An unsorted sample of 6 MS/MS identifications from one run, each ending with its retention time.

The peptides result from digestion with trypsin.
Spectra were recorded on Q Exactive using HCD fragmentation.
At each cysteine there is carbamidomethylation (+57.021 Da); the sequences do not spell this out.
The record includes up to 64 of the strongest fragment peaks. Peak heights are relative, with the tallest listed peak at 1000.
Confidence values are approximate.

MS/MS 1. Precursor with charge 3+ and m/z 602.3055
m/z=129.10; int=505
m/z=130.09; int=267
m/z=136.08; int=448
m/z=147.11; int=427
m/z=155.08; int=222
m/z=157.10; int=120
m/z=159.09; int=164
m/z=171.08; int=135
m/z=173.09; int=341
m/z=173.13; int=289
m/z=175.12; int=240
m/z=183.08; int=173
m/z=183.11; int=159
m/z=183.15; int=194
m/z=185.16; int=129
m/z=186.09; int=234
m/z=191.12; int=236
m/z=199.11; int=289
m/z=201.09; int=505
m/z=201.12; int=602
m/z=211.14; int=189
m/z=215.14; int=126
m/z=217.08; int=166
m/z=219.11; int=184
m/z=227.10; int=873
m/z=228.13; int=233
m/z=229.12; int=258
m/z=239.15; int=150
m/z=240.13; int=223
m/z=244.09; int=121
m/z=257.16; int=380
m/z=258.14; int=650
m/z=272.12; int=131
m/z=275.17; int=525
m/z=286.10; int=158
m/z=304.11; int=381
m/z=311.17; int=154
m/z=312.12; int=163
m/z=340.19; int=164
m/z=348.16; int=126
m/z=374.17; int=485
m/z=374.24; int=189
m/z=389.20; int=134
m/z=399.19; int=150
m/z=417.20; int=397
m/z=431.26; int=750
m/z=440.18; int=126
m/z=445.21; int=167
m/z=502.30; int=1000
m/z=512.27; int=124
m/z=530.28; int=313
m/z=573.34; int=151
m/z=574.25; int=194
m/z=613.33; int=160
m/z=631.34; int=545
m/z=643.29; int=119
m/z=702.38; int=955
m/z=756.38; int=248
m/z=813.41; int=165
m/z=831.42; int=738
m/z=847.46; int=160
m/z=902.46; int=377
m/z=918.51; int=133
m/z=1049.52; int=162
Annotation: 147.11 -> y1 +K; 275.17 -> y2 +Q; 374.24 -> y3 +V; 431.26 -> y4 +G; 502.30 -> y5 +A; 631.34 -> y6 +E; 702.38 -> y7 +A; 831.42 -> y8 +E; 902.46 -> y9 +A; 1049.52 -> y10 +F; 201.12 -> b2 +LS; 417.20 -> b4 +TD; 530.28 -> b5 +L; 756.38 -> b7 +PE; 129.10 -> y1-H2O; 130.09 -> y1-NH3; 257.16 -> y2-H2O; 258.14 -> y2-NH3; 613.33 -> y6-H2O; 813.41 -> y8-H2O; 183.11 -> b2-H2O; 399.19 -> b4-H2O; 512.27 -> b5-H2O; 173.13 -> a2; 389.20 -> a4; 157.10 -> int. GV; 173.09 -> int. AE-CO; 183.08 -> int. AE-H2O; 183.15 -> int. LP-CO; 191.12 -> int. FA-CO; 199.11 -> int. PE-CO; 201.09 -> int. AE; 211.14 -> int. LP; 217.08 -> int. TD; 219.11 -> int. FA; 227.10 -> int. PE; 228.13 -> int. VQ; 229.12 -> int. DL; 272.12 -> int. AEA; 286.10 -> int. STD-H2O; 304.11 -> int. STD; 340.19 -> int. LPE; 348.16 -> int. EFA; 374.17 -> int. PEF; 445.21 -> int. PEFA; 574.25 -> int. PEFAE
Peptide matches:
1) LSTDLPEFAEAEAGVQK, 99%
Eluted at 32.4 min

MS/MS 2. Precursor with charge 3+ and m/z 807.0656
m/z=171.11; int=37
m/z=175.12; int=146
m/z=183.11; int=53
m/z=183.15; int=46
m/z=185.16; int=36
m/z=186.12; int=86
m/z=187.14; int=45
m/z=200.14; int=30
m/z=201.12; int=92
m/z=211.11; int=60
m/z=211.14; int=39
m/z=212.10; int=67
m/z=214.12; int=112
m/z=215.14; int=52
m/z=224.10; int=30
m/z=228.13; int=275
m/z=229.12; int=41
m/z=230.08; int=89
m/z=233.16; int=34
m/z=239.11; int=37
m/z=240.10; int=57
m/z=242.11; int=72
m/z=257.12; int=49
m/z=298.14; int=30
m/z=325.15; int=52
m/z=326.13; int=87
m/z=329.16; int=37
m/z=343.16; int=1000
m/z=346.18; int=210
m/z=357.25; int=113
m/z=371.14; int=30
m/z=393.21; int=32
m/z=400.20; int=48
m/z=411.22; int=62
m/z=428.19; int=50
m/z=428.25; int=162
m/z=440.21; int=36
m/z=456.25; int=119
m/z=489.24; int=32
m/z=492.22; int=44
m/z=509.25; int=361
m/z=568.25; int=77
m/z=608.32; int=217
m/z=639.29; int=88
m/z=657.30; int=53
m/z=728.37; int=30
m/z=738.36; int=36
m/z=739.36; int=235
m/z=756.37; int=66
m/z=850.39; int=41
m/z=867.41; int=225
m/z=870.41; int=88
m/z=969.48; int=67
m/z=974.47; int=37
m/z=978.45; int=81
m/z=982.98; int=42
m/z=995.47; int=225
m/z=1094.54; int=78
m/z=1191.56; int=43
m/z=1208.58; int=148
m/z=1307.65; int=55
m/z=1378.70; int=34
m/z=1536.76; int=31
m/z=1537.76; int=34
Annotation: 175.12 -> y1 +R; 346.18 -> y3 +GN; 509.25 -> y4 +Y; 608.32 -> y5 +V; 739.36 -> y6 +M; 867.41 -> y7 +Q; 995.47 -> y8 +Q; 1094.54 -> y9 +V; 1208.58 -> y10 +N; 1307.65 -> y11 +V; 1378.70 -> y12 +A; 1536.76 -> y14 +GT; 228.13 -> b2 +LN; 343.16 -> b3 +D; 456.25 -> b4 +I; 329.16 -> y3-NH3; 492.22 -> y4-NH3; 850.39 -> y7-NH3; 978.45 -> y8-NH3; 1191.56 -> y10-NH3; 211.11 -> b2-NH3; 325.15 -> b3-H2O; 326.13 -> b3-NH3; 200.14 -> a2; 428.25 -> a4; 171.11 -> int. AV; 183.15 -> int. IP-CO; 186.12 -> int. VN-CO; 201.12 -> int. DI-CO; 211.14 -> int. IP; 214.12 -> int. VN; 224.10 -> int. PGS-H2O; 229.12 -> int. DI; 230.08 -> int. ND; 242.11 -> int. PGS; 257.12 -> int. QQ; 428.19 -> int. PGSW; 440.21 -> int. NDIP; 1537.76 -> y14 isotope
Peptide matches:
1) LNDIPGSWGTAVNVQQMVYGNR, 99%
Eluted at 43.8 min

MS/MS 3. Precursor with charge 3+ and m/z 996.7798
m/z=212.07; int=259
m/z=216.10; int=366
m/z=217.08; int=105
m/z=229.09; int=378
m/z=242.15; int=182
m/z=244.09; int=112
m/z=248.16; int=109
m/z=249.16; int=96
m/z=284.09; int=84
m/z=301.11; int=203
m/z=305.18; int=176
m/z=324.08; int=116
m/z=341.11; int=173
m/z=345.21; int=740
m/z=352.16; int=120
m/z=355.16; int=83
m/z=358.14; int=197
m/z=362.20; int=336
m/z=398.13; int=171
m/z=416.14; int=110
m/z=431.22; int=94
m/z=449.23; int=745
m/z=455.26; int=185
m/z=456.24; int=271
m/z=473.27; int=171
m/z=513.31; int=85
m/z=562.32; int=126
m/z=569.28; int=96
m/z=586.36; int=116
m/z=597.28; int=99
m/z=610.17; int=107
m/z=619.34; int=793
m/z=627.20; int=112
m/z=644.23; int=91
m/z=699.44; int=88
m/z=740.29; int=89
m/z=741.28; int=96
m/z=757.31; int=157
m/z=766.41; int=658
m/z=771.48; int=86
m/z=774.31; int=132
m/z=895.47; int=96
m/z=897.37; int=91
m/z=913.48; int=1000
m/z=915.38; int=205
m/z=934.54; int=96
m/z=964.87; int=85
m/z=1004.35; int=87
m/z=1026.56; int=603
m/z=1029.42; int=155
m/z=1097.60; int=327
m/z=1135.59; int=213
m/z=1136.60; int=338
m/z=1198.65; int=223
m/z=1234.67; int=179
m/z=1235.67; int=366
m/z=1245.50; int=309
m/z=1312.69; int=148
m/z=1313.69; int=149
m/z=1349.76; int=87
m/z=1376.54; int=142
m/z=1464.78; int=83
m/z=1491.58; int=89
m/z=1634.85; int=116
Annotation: 305.18 -> y3 +TGK; 362.20 -> y4 +G; 449.23 -> y5 +S; 562.32 -> y6 +L; 619.34 -> y7 +G; 766.41 -> y8 +F; 913.48 -> y9 +F; 1026.56 -> y10 +L; 1097.60 -> y11 +A; 1198.65 -> y12 +T; 1312.69 -> y13 +N; 242.15 -> b3 +GIA; 597.28 -> b6 +SMH; 757.31 -> b7 +C; 915.38 -> b9 +SA; 1029.42 -> b10 +N; 1245.50 -> b12 +TD; 1376.54 -> b13 +M; 774.31 -> b15^2+ +NG; 431.22 -> y5-H2O; 895.47 -> y9-H2O; 897.37 -> b9-H2O; 569.28 -> a6; 216.10 -> int. NT; 217.08 -> int. TD; 244.09 -> int. EN; 301.11 -> int. NGE; 352.16 -> int. FFG; 1313.69 -> y13 isotope
Peptide matches:
1) GIASMHCSANTDMNGENTALFFGLSGTGK, 99%
Eluted at 33.3 min

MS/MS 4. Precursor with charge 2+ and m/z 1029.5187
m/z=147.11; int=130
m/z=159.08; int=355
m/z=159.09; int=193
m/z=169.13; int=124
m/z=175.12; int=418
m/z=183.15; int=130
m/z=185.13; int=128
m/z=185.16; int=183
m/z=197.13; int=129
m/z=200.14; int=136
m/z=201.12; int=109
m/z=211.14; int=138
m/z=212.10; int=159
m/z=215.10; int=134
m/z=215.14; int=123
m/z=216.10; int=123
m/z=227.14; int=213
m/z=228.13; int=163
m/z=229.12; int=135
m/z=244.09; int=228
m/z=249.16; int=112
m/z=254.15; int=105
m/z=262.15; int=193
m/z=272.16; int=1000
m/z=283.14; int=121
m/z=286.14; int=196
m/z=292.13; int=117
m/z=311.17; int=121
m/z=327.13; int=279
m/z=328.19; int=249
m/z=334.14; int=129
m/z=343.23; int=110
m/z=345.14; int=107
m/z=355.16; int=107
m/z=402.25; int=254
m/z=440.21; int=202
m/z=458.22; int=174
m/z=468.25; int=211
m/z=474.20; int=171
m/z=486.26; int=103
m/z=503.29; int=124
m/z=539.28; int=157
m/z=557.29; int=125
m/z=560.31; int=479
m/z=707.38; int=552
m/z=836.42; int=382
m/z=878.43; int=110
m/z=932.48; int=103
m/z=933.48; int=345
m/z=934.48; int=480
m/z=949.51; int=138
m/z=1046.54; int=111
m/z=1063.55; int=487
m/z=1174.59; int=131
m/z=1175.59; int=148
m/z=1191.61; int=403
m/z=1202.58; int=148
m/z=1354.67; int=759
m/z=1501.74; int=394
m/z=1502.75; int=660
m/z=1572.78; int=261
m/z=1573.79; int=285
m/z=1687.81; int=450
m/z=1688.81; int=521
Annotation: 175.12 -> y1 +R; 402.25 -> y4 +GGL; 503.29 -> y5 +T; 560.31 -> y6 +G; 707.38 -> y7 +F; 836.42 -> y8 +E; 949.51 -> y9 +L; 1063.55 -> y10 +N; 1191.61 -> y11 +Q; 1354.67 -> y12 +Y; 1501.74 -> y13 +F; 1572.78 -> y14 +A; 1687.81 -> y15 +D; 159.08 -> b2 +SA; 272.16 -> b3 +L; 486.26 -> b5 +VD; 557.29 -> b6 +A; 932.48 -> y9-NH3; 1174.59 -> y11-NH3; 254.15 -> b3-H2O; 468.25 -> b5-H2O; 539.28 -> b6-H2O; 185.13 -> int. AL; 200.14 -> int. NL-CO; 215.10 -> int. VD; 216.10 -> int. GTG; 228.13 -> int. NL; 286.14 -> int. VDA; 292.13 -> int. YQ; 328.19 -> int. LVD; 334.14 -> int. DAF; 1175.59 -> y11-NH3 isotope; 1502.75 -> y13 isotope; 1573.79 -> y14 isotope; 1688.81 -> y15 isotope
Peptide matches:
1) SALVDAFYQNLEFGTGGLR, 99%
Eluted at 53.0 min

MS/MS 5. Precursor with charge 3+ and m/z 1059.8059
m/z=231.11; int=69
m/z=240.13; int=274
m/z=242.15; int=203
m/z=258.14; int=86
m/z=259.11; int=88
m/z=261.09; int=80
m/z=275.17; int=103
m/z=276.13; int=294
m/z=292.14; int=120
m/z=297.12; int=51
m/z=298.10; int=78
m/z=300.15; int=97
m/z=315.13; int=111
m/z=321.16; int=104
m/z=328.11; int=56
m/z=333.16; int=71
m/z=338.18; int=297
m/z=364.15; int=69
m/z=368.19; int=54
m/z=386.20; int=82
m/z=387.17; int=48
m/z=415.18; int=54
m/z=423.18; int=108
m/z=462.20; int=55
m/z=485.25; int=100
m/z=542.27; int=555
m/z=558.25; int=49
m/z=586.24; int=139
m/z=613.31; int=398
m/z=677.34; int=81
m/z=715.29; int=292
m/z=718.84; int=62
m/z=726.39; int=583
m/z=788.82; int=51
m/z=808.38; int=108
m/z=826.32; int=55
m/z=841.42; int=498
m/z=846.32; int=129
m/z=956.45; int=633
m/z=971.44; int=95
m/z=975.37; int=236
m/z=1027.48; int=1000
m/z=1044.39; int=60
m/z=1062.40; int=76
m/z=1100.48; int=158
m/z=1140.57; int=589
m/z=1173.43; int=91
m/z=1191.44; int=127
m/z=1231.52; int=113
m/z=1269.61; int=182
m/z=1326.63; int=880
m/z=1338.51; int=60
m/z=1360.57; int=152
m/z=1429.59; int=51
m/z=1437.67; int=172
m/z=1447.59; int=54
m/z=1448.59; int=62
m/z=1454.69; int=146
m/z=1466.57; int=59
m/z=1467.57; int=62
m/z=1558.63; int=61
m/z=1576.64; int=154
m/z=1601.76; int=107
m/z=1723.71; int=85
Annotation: 338.18 -> y2 +YR; 485.25 -> y3 +F; 542.27 -> y4 +G; 613.31 -> y5 +A; 726.39 -> y6 +L; 841.42 -> y7 +D; 956.45 -> y8 +D; 1027.48 -> y9 +A; 1140.57 -> y10 +L; 1269.61 -> y11 +E; 1326.63 -> y12 +G; 1454.69 -> y13 +Q; 1601.76 -> y14 +F; 258.14 -> b3 +GSL; 386.20 -> b4 +Q; 677.34 -> b7 +PGH; 808.38 -> b8 +M; 971.44 -> b9 +Y; 1100.48 -> b10 +E; 1231.52 -> b11 +M; 1360.57 -> b12 +E; 1447.59 -> b13 +S; 1576.64 -> b14 +E; 788.82 -> b14^2+; 1723.71 -> b15 +F; 321.16 -> y2-NH3; 1437.67 -> y13-NH3; 718.84 -> y13-H2O^2+; 240.13 -> b3-H2O; 368.19 -> b4-H2O; 1429.59 -> b13-H2O; 1558.63 -> b14-H2O; 242.15 -> int. LQ; 261.09 -> int. EM; 276.13 -> int. FQ; 292.14 -> int. PGH; 297.12 -> int. QGE-H2O; 300.15 -> int. GEL; 315.13 -> int. QGE; 333.16 -> int. FQG; 364.15 -> int. SEF; 415.18 -> int. LADD; 423.18 -> int. PGHM; 462.20 -> int. EFQG; 586.24 -> int. PGHMY; 715.29 -> int. PGHMYE; 1448.59 -> b13 isotope
Peptide matches:
1) GSLQPGHMYEMESEFQGELADDLAGFYR, 99%
Eluted at 54.5 min

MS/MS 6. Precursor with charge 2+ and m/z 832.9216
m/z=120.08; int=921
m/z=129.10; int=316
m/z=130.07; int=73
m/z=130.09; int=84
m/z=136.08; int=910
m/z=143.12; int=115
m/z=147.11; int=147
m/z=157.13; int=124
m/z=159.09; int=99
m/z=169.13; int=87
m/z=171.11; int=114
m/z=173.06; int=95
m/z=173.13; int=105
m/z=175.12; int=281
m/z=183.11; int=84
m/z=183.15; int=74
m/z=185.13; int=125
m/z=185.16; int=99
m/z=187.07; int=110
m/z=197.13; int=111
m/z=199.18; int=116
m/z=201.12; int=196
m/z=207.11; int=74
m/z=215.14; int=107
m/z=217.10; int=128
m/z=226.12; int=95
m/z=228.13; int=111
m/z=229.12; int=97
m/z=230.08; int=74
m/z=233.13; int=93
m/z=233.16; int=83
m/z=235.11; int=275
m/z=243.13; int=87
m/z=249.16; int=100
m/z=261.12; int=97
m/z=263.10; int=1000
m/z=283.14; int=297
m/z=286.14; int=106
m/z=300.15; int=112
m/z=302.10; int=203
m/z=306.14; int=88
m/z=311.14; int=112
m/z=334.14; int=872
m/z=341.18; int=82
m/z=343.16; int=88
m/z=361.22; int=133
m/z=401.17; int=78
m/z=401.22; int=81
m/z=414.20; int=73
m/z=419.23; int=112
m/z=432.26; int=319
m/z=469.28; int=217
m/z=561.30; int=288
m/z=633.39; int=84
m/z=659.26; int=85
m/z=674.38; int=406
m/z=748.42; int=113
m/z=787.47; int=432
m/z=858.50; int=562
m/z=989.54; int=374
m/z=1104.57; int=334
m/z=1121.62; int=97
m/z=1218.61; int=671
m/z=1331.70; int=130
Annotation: 175.12 -> y1 +R; 361.22 -> y3 +SV; 432.26 -> y4 +A; 561.30 -> y5 +E; 674.38 -> y6 +L; 787.47 -> y7 +L; 858.50 -> y8 +A; 989.54 -> y9 +M; 1104.57 -> y10 +D; 1218.61 -> y11 +N; 1331.70 -> y12 +L; 263.10 -> b2 +FD; 334.14 -> b3 +A; 659.26 -> b6-NH3; 235.11 -> a2; 306.14 -> a3; 157.13 -> int. AL-CO; 185.13 -> int. AL; 187.07 -> int. DA; 215.14 -> int. LE-CO; 228.13 -> int. LN; 230.08 -> int. ND; 243.13 -> int. LE; 300.15 -> int. DAL; 343.16 -> int. LND; 414.20 -> int. DALN; 120.08 -> F immonium
Peptide matches:
1) FDALNDMALLEASVR, 99%
Eluted at 50.6 min